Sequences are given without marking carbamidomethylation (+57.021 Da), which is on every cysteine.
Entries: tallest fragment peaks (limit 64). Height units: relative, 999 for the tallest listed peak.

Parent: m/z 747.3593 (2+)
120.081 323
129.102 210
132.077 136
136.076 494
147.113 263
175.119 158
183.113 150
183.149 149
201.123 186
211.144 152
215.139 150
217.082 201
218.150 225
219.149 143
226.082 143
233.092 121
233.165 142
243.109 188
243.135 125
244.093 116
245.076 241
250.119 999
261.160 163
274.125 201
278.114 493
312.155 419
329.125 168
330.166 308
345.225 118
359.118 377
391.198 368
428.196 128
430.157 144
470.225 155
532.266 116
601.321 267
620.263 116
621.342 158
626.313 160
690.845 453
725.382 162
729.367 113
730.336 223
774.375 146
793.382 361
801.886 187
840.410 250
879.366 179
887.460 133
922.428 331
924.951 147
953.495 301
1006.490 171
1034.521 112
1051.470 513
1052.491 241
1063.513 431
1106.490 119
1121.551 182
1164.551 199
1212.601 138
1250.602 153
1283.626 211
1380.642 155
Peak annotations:
y1 +R 175.12
y3 +GL 345.23
y5 +FE 621.34
y7 +GD 793.38
y8 +E 922.43
y9 +E 1051.47
y10 +I 1164.55
b2 +IS 201.12
b3 +E 330.17
b2-H2O 183.11
b3-H2O 312.16
imm(F) 120.08
Top hit: ISEIEEGDFEGLR 99%
Formula: C64H100N16O25
Calculated monoisotopic mass: 1492.7046 Da
Cleavages seen: 8 of 12
From protein: LRRCT domain-containing protein (PSYICH_LOCUS11682, A0A9P0GCH7)
Taxon: Psylliodes chrysocephalus
Order not fixed by the main ion series: I1-S2, G7-D8, F9-E10, G11-L12

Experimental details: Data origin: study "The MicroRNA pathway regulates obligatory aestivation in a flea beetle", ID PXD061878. The specimen is from Psylliodes chrysocephalus. Whole bodies of four females pooled, urea/thiourea extraction, chloroform/methanol precipitation, trypsin digestion in RapiGest, C18 StageTip cleanup; nano-LC reversed phase on Q Exactive HF, data-dependent top-10 HCD, label-free quantification in MaxQuant. Sample conditions: material: whole body, adult females (pool of 4). The peptides result from digestion with trypsin. Note that fragmentation was by HCD.